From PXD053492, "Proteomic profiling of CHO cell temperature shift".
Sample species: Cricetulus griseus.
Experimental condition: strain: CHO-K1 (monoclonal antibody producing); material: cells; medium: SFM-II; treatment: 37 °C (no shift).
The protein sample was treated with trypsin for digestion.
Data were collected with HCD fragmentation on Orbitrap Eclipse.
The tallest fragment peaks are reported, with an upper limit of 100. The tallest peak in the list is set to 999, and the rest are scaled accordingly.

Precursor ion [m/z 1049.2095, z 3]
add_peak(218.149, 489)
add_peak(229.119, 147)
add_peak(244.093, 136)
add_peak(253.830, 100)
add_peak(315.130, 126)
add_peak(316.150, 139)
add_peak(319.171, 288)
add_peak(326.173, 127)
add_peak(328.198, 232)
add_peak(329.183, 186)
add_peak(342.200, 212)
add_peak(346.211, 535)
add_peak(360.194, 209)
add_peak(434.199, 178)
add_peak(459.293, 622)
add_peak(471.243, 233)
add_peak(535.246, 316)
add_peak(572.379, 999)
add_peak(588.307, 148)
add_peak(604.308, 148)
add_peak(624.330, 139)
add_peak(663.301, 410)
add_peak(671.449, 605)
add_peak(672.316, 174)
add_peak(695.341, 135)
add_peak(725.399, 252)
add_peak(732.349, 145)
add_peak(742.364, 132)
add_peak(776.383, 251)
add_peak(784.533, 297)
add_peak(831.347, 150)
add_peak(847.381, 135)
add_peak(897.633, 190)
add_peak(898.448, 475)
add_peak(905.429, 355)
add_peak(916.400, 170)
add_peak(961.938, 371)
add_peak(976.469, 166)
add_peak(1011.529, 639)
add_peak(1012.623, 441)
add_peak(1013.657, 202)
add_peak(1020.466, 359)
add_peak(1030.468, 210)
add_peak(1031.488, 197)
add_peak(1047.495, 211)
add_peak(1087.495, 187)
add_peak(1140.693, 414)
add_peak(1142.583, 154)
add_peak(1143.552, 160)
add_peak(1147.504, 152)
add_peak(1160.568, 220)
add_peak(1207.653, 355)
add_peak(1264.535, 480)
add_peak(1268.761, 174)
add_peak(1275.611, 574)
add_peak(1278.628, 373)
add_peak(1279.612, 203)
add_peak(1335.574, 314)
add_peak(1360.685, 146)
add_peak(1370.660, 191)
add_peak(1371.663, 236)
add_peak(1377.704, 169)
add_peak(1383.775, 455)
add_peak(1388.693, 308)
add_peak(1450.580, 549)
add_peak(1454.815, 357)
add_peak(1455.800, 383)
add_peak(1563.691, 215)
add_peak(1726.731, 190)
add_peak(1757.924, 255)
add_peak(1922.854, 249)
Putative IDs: {"LSNSTTGADSLLDISSEADQQDLLVLLQAK": "99%"}
PTMs: none
Molecular formula: C133H225N35O52
Precursor mass error: +0.9 ppm
Explained intensity: 50%
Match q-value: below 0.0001
Peaks accounted for: 218.15 (y2); 346.21 (y3); 459.29 (y4); 572.38 (y5); 671.45 (y6); 784.53 (y7); 1012.62 (y9); 1140.69 (y10); 1268.76 (y11); 1383.78 (y12); 1454.82 (y13); 1757.92 (y16); 1207.65 (y22(2+)); 732.35 (b8); 847.38 (b9); 1047.50 (b11); 1160.57 (b12); 1275.61 (b13); 1388.69 (b14); 328.20 (y3-H2O); 329.18 (y3-NH3); 916.40 (b10-H2O); 1030.47 (b11-NH3); 1142.58 (b12-H2O); 1143.55 (b12-NH3); 1370.66 (b14-H2O); 1371.66 (b14-NH3); 229.12 (internal LD); 244.09 (internal DQ); 315.13 (internal ADQ); 316.15 (internal DSL); 342.20 (internal LLD)